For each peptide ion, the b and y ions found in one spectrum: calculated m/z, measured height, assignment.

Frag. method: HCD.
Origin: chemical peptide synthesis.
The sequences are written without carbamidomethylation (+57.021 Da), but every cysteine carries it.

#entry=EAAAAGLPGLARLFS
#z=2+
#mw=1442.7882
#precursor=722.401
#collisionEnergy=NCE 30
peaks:
860.499; 999 [y8]
1030.604; 240 [y10]
272.124; 196 [b3]
471.220; 156 [b6]
343.161; 148 [b4]
1101.641; 134 [y11]
584.304; 107 [b7]
201.087; 95 [b2]
430.753; 86 [y8²⁺]
414.198; 61 [b5]
1172.679; 51 [y12]
973.583; 49 [y9]
593.341; 45 [y5]
763.446; 32 [y7]
522.303; 25 [y4]
253.118; 18 [y2]
1243.716; 17 [y13]
706.425; 10 [y6]
1191.684; 8 [b13]
1078.600; 7 [b12]
487.295; 7 [y9²⁺]
539.804; 5 [b12²⁺]
366.202; 4 [y3]
681.357; 3 [b8]
851.462; 3 [b10]
596.346; 3 [b13²⁺]
106.050; 2 [y1]
586.843; 2 [y12²⁺]
551.324; 1 [y11²⁺]
669.880; 1 [b14²⁺]
622.362; 1 [y13²⁺]
END

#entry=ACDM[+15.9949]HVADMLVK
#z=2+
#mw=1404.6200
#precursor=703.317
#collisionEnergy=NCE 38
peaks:
147.113; 999 [y1]
916.329; 485 [b8]
246.181; 456 [y2]
676.370; 296 [y6]
1047.369; 273 [b9]
347.102; 207 [b3]
458.668; 201 [b8²⁺]
530.270; 106 [y9²⁺]
775.438; 91 [y7]
631.196; 91 [b5]
232.075; 78 [b2]
END

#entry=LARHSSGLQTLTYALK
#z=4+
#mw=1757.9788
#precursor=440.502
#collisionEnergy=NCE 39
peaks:
709.374; 999 [b7]
355.191; 779 [b7²⁺]
147.113; 644 [y1]
595.345; 589 [y5]
822.458; 555 [b8]
260.197; 543 [y2]
411.733; 492 [b8²⁺]
331.234; 469 [y3]
475.762; 354 [b9²⁺]
494.297; 309 [y4]
823.455; 234 [y15²⁺]
341.230; 205 [b3]
478.288; 204 [b4]
185.128; 141 [b2]
652.353; 123 [b6]
326.680; 99 [b6²⁺]
565.320; 92 [b5]
950.517; 92 [b9]
283.164; 90 [b5²⁺]
708.429; 76 [y6]
239.648; 72 [b4²⁺]
298.176; 58 [y5²⁺]
526.286; 36 [b10²⁺]
809.477; 23 [y7]
END

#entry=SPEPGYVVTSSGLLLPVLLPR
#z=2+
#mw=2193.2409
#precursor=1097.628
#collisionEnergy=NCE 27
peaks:
694.461; 999 [y6]
1365.846; 683 [y13]
730.341; 590 [b7]
1464.915; 583 [y14]
1563.983; 433 [y15]
829.409; 431 [b8]
807.545; 390 [y7]
272.172; 373 [y2]
1264.799; 352 [y12]
941.064; 350 [y18²⁺]
631.272; 274 [b6]
920.629; 262 [y8]
1090.735; 246 [y10]
385.256; 242 [y3]
1177.767; 209 [y11]
1500.794; 195 [b15]
1387.710; 165 [b14]
930.457; 152 [b9]
314.135; 127 [b3]
END

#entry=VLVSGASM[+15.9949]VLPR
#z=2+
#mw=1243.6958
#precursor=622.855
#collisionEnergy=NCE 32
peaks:
213.160; 999 [b2]
933.482; 759 [y9]
1032.551; 408 [y10]
272.172; 330 [y2]
846.450; 307 [y8]
718.392; 156 [y6]
385.256; 101 [y3]
312.228; 92 [b3]
789.429; 79 [y7]
175.119; 70 [y1]
484.324; 60 [y4]
467.245; 48 [y9²⁺]
631.360; 46 [y5]
761.386; 26 [b8]
399.260; 25 [b4]
359.699; 25 [y6²⁺]
516.779; 22 [y10²⁺]
614.351; 18 [b7]
1145.635; 17 [y11]
423.729; 16 [y8²⁺]
973.539; 15 [b10]
395.218; 11 [y7²⁺]
END

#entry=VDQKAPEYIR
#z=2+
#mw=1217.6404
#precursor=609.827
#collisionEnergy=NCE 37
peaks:
677.362; 999 [y5]
748.399; 804 [y6]
876.494; 279 [y7]
175.119; 174 [y1]
451.266; 164 [y3]
215.103; 95 [b2]
542.293; 81 [b5]
339.184; 75 [y5²⁺]
343.161; 71 [b3]
580.309; 54 [y4]
1004.552; 53 [y8]
288.203; 33 [y2]
438.751; 29 [y7²⁺]
1119.579; 25 [y9]
560.293; 13 [y9²⁺]
471.256; 9 [b4]
502.780; 9 [y8²⁺]
374.703; 7 [y6²⁺]
768.389; 3 [b7]
END

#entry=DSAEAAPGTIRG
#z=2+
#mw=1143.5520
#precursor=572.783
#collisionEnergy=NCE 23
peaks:
600.346; 999 [y6]
671.383; 309 [y7]
545.220; 304 [b6]
742.421; 280 [y8]
474.183; 183 [b5]
403.146; 153 [b4]
871.463; 89 [y9]
274.103; 56 [b3]
471.754; 53 [y10²⁺]
300.677; 35 [y6²⁺]
203.066; 34 [b2]
503.294; 25 [y5]
942.500; 20 [y10]
232.140; 16 [y2]
436.235; 15 [y9²⁺]
345.224; 13 [y3]
535.267; 11 [b11²⁺]
446.272; 8 [y4]
642.273; 6 [b7]
336.195; 6 [y7²⁺]
515.270; 4 [y11²⁺]
800.342; 4 [b9]
371.714; 2 [y8²⁺]
913.426; 2 [b10]
699.294; 1 [b8]
END

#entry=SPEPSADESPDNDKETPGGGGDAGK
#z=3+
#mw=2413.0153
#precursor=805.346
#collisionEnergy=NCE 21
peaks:
1050.951; 999 [y22²⁺]
314.135; 481 [b3]
715.337; 243 [y9]
185.092; 170 [b2]
850.350; 159 [b16²⁺]
757.840; 133 [y16²⁺]
801.356; 129 [y17²⁺]
923.390; 127 [y19²⁺]
1070.433; 104 [b22²⁺]
1115.473; 95 [y23²⁺]
275.171; 93 [y3]
865.877; 92 [y18²⁺]
816.385; 86 [y10]
651.800; 81 [y14²⁺]
1002.425; 61 [y21²⁺]
799.826; 55 [b15²⁺]
537.265; 55 [y12²⁺]
813.326; 51 [b8]
900.358; 41 [b9]
945.427; 41 [y11]
1341.508; 35 [b13]
958.909; 35 [y20²⁺]
358.172; 32 [y9²⁺]
684.284; 31 [b7]
204.134; 28 [y2]
569.257; 24 [b6]
END

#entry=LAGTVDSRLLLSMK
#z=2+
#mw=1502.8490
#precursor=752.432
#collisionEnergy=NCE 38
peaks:
147.113; 999 [y1]
185.128; 480 [b2]
365.185; 456 [y3]
947.571; 410 [y8]
1062.598; 382 [y9]
1319.735; 379 [y12]
242.150; 324 [b3]
1161.666; 267 [y10]
278.153; 236 [y2]
478.269; 222 [y4]
800.426; 189 [b8]
1390.772; 171 [y13]
343.198; 171 [b4]
1226.710; 156 [b12]
END

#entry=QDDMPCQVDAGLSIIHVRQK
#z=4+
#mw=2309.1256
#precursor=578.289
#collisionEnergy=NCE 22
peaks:
668.888; 999 [y12²⁺]
718.423; 464 [y13²⁺]
611.375; 226 [y11²⁺]
575.856; 209 [y10²⁺]
782.452; 187 [y14²⁺]
607.665; 164 [y16³⁺]
490.160; 160 [b4]
875.302; 149 [b7]
747.244; 60 [b6]
587.213; 59 [b5]
479.284; 37 [y13³⁺]
359.120; 29 [b3]
490.804; 25 [y8²⁺]
547.346; 21 [y9²⁺]
446.261; 21 [y12³⁺]
575.314; 18 [y15³⁺]
689.687; 18 [y18³⁺]
1089.398; 12 [b9]
521.970; 11 [y14³⁺]
651.345; 11 [y17³⁺]
147.113; 5 [y1]
END